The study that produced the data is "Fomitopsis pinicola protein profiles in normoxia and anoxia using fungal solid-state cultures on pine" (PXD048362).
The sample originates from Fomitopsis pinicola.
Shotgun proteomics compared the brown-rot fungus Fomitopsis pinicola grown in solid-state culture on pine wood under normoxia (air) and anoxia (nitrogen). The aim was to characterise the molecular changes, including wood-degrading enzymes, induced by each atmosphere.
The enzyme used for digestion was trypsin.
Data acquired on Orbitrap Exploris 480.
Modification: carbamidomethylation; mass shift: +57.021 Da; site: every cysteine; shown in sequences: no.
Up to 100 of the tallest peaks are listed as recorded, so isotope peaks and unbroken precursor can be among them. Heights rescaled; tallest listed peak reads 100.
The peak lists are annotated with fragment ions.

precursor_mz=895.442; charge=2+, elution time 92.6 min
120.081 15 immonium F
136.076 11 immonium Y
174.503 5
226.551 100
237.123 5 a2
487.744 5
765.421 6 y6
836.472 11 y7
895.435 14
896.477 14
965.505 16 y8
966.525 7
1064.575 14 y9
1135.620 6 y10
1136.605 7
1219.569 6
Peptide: YTFDQAVEAFQTTRL, 0.90
Bonds covered: 5 of 14
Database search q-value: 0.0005
Source protein: Enoyl reductase (ER) domain-containing protein (FOMPIDRAFT_1022297, S8FR83)
Protein positions: 337-351
Peptide ends: one end was not made by the enzyme
Stretches of unproven order: Y1-Q5, F10-L15